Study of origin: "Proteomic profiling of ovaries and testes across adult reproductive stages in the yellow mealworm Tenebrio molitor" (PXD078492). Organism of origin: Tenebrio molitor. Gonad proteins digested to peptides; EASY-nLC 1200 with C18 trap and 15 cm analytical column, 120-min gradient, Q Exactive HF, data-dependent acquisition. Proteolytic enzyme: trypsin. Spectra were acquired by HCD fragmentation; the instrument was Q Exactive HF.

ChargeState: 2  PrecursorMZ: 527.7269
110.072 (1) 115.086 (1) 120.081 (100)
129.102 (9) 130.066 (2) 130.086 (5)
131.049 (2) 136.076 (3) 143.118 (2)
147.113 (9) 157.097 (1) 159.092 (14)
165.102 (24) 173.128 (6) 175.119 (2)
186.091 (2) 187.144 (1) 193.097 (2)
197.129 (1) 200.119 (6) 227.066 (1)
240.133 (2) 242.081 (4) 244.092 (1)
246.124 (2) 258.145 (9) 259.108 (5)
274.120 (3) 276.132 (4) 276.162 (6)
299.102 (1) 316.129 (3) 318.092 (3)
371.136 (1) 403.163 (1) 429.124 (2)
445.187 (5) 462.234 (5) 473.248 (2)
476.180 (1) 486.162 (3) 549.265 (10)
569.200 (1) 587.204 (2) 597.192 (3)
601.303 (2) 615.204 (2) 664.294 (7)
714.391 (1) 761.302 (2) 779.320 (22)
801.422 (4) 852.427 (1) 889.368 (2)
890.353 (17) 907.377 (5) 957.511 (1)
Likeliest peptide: FQDDSWEK [0.99]
Mods: none
Formula: C47H63N11O17
Calculated monoisotopic mass: 1053.4403 Da
Matched intensity: 71%
Stretches of unproven order: W6-E7
Peak identities:
120.081 → imm. F
129.102 → y_1-18
130.086 → y_1-17
147.113 → y_1
159.092 → imm. W
244.092 → internal-QD
246.124 → internal-SW-28
258.145 → y_2-18
259.108 → b_2-17
274.120 → internal-SW
276.132 → b_2
316.129 → internal-WE
318.092 → internal-DDS
403.163 → internal-SWE
445.187 → y_7-18(2+)
462.234 → y_3
549.265 → y_4
664.294 → y_5
779.320 → y_6
889.368 → y_7-18
890.353 → y_7-17
907.377 → y_7